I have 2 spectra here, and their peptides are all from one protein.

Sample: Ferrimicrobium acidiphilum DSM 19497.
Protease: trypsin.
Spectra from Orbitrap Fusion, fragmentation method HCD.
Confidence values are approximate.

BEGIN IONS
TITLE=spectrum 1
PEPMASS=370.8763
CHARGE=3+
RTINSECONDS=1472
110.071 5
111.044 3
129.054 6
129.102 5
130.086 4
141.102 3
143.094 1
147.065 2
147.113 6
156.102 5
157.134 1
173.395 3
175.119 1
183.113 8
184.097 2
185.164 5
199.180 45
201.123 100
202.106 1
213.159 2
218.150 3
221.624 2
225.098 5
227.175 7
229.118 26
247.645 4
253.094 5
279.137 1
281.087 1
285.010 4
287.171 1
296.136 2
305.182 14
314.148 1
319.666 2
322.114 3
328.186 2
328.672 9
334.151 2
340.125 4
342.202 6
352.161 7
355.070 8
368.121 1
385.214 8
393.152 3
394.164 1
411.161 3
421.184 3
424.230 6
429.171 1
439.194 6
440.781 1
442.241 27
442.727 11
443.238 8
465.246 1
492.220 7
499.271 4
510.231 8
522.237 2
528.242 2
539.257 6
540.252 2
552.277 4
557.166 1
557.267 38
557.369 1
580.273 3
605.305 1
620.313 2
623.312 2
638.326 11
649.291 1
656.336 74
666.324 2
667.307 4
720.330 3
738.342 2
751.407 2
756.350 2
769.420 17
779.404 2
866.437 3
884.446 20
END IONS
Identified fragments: 147.11 = y1 +K, 218.15 = y2 +A, 305.18 = y3 +S, 442.24 = y4 +H, 221.62 = y4²⁺, 557.27 = y5 +D, 279.14 = y5²⁺, 656.34 = y6 +V, 328.67 = y6²⁺, 769.42 = y7 +I, 385.21 = y7²⁺, 884.45 = y8 +D, 442.73 = y8²⁺, 499.27 = y9²⁺ +L, 227.18 = b2 +LL, 342.20 = b3 +D, 129.10 = y1-H2O, 130.09 = y1-NH3, 201.12 = y2-NH3, 287.17 = y3-H2O, 424.23 = y4-H2O, 539.26 = y5-H2O, 638.33 = y6-H2O, 319.67 = y6-H2O²⁺, 751.41 = y7-H2O, 866.44 = y8-H2O, 199.18 = a2, 185.16 = int(IV-CO), 213.16 = int(IV), 225.10 = int(HS), 229.12 = int(LD), 253.09 = int(DH), 296.14 = int(HSA), 322.11 = int(DHS-H2O), 328.19 = int(DIV), 340.13 = int(DHS), 352.16 = int(VDH), 411.16 = int(DHSA), 439.19 = int(VDHS), 465.25 = int(IVDH), 110.07 = imm(H)
Candidate peptides:
* LLDIVDHSAK: 99%

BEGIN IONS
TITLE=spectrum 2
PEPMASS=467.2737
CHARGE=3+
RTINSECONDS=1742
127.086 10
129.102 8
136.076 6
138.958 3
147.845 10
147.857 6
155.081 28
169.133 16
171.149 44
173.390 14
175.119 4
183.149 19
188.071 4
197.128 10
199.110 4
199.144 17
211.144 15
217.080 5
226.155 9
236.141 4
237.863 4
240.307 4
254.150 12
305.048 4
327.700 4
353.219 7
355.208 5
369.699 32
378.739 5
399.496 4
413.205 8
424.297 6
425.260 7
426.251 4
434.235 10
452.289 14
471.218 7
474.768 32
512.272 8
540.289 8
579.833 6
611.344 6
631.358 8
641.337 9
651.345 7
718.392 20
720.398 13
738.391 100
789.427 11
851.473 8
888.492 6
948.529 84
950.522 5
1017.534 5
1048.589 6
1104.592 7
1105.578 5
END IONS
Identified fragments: 175.12 = y1 +R, 425.26 = y3 +IH, 540.29 = y4 +D, 641.34 = y5 +T, 738.39 = y6 +P, 369.70 = y6²⁺, 851.47 = y7 +L, 948.53 = y8 +P, 474.77 = y8²⁺, 199.14 = b2 +VV, 353.22 = b4 +GP, 452.29 = b5 +V, 171.15 = a2, 127.09 = int(GP-CO), 155.08 = int(GP), 183.15 = int(PL-CO), 211.14 = int(PL), 217.08 = int(TD), 254.15 = int(VGP)
Candidate peptides:
* VVGPVPLPTDIHR: 99%
Likely also present: VPVSEVASYLHAK/3 at m/z 467.26, with 197.13 = b2, 355.21 = y3, 512.27 = b5, 611.34 = b6, 631.36 = y5, 718.39 = y6, 789.43 = y7, 888.49 = y8, 1017.53 = y9

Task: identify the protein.
Small ribosomal subunit protein uS10 (rpsJ, A0A0D8FX42).

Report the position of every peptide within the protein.
VVGPVPLPTDIHR (37-49), LLDIVDHSAK (74-83).

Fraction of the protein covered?
Coverage 22% (23/106 residues).